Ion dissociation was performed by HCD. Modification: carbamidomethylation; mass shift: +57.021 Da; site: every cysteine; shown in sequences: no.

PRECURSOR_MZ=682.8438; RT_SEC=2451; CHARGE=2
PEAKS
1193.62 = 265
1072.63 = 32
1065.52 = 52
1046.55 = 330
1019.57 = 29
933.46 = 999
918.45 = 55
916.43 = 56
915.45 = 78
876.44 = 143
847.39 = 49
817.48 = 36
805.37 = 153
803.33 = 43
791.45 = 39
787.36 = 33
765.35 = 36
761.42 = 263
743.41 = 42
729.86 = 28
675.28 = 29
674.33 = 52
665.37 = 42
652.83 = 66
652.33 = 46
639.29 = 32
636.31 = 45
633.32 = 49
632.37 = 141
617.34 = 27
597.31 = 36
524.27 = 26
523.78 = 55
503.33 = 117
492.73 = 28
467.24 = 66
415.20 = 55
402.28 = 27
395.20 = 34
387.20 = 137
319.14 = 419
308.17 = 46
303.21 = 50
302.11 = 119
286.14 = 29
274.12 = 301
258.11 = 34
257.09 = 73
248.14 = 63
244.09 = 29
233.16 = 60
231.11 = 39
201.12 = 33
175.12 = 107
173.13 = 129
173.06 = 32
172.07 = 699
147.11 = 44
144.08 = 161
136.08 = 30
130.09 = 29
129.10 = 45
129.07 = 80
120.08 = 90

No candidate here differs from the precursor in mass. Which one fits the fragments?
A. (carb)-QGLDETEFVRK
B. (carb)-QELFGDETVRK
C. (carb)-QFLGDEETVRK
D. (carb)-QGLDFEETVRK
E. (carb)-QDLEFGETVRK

Option: C; peptide: (carb)-QFLGDEETVRK. The counts of b and y ions that match are 6 for A, 8 for B, 15 for C, 9 for D and 8 for E.

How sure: very strong
What each peak is: 933.46 is y8; 172.07 is b1; 319.14 is b2; 1046.55 is y9; 1193.62 is y10; 761.42 is y6; 144.08 is a1; 876.44 is y7; 632.37 is y5; 173.13 is internal TV-CO; 302.11 is b2-NH3; 503.33 is y4; 120.08 is imm F; 915.45 is y8-H2O; 467.24 is y8^2; 916.43 is y8-NH3; 523.78 is y9^2; 415.20 is b3-NH3; 674.33 is precursor-NH3^2; 303.21 is y2; 129.10 is y1-H2O; 147.11 is y1; 743.41 is y6-H2O; 597.31 is y10^2; 201.12 is internal TV; 173.06 is internal GD; 286.14 is internal LGD; 130.09 is y1-NH3; 402.28 is y3